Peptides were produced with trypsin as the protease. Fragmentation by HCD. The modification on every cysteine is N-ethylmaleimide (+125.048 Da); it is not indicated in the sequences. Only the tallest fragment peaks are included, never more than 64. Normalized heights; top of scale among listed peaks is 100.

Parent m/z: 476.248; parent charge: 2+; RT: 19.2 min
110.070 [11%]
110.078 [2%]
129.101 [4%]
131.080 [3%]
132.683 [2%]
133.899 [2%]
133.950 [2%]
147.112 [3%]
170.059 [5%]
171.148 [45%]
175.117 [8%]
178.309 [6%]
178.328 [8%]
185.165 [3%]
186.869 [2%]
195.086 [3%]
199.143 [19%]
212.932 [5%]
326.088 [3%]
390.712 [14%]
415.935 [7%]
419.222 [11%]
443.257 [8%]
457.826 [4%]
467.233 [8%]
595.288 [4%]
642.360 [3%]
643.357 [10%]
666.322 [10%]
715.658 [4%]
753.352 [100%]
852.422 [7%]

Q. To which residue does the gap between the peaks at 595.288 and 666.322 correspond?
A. Gap of 71.034 observed, consistent with residue mass 71.037 for alanine (A).

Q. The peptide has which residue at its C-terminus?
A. It is arginine (R).

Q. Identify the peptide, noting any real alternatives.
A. VVSAQYER, probability 99%

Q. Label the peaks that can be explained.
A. y1 at 175.12; y3 at 467.23; y4 at 595.29; y5 at 666.32; y6 at 753.35; y7 at 852.42; b2 at 199.14; a2 at 171.15

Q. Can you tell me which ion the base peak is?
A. The signal at m/z 753.352 corresponds to y6, namely the last 6 residues (SAQYER), charge 1+.